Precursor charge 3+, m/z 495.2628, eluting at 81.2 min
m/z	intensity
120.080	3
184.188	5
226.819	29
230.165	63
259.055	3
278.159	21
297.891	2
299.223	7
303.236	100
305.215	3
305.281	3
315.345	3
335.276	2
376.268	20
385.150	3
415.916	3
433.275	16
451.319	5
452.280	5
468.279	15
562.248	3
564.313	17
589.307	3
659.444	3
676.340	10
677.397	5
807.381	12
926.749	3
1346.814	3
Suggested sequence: (+304.21)-QMLMSWVER (firm, 99%)
PTMs: a TMTpro tag on the N-terminus; Calculated monoisotopic mass: 1482.7648 Da; Intensity explained: 18%; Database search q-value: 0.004; Observed mass: 1482.767 Da; Residues whose order the peaks leave open: W6-R9
Peak annotations: 589.31 [y4]; 676.34 [y5]; 807.38 [y6]; 433.28 [b1]; 564.31 [b2]; 677.40 [b3]; 305.22 [whole tag]

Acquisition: For digestion, trypsin was used. Instrument for these spectra: Orbitrap Fusion Lumos.